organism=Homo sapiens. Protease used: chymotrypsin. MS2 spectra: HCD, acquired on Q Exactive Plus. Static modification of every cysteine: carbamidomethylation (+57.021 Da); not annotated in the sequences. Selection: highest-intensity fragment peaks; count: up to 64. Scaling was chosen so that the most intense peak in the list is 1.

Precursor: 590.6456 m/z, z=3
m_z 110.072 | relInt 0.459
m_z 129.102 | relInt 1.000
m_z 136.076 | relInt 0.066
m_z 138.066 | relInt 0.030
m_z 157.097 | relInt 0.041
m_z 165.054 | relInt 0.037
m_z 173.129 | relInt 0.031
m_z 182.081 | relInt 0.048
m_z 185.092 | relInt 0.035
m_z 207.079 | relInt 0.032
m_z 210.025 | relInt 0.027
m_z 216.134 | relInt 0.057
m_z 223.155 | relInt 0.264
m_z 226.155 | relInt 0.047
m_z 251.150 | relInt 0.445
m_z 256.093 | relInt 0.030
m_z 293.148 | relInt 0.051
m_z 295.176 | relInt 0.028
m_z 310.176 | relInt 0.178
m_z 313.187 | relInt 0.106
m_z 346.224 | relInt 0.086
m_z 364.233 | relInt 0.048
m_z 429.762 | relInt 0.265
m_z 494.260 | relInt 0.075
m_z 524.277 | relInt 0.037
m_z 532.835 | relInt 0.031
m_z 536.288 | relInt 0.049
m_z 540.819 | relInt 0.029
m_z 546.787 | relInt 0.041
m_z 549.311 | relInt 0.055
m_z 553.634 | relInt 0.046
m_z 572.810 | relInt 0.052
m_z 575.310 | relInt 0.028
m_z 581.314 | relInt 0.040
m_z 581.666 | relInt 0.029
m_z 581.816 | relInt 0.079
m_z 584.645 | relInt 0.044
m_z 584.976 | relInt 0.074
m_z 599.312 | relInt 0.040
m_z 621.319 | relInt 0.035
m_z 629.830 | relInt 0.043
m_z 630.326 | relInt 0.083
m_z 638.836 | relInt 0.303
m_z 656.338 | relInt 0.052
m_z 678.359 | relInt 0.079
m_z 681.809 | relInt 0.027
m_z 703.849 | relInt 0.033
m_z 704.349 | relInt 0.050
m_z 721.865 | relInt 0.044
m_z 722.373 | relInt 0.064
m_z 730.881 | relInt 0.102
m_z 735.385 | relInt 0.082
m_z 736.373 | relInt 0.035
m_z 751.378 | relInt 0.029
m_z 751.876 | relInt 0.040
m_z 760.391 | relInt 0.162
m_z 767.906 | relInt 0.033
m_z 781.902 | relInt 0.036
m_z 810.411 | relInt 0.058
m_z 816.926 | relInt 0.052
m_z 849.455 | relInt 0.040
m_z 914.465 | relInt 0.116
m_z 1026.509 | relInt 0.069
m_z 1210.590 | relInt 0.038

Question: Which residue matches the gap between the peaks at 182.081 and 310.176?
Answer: The match is lysine (K): gap 128.095, residue mass 128.095.

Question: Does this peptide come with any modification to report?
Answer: None to report.

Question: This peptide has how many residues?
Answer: Peptide length = 16 residues.

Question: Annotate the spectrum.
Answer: 110.072 is H immonium | 136.076 is Y immonium | 157.097 is internal PS-CO | 182.081 is y1 | 185.092 is internal PS | 216.134 is internal SK | 223.155 is a2 | 226.155 is internal PK | 251.150 is b2 | 293.148 is y2-NH3 | 295.176 is internal PSK-H2O | 310.176 is y2 | 313.187 is internal PSK | 346.224 is b3-H2O | 364.233 is b3 | 494.260 is y4 | 546.787 is y10 2+ | 549.311 is b5 | 572.810 is b11-H2O 2+ | 581.816 is b11 2+ | 584.645 is prec-H2O 3+ | 584.976 is prec-NH3 3+ | 629.830 is b12-H2O 2+ | 630.326 is b12-NH3 2+ | 638.836 is b12 2+ | 678.359 is b6 | 703.849 is y13 2+ | 704.349 is y13 2+ M+1 | 721.865 is b14-H2O 2+ | 722.373 is b14-NH3 2+ | 730.881 is b14 2+ | 735.385 is b7 | 751.378 is y14-H2O 2+ | 751.876 is y14-NH3 2+ | 760.391 is y14 2+ | 810.411 is y7 | 816.926 is y15 2+

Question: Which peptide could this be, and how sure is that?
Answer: HLLGQEGPKTTNPSKY - firm

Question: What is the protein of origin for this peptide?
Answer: Coatomer subunit gamma-1 (COPG1, Q9Y678), residues 457 to 472.

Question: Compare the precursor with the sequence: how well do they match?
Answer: Calc. m/z 590.6442, error +2.4 ppm.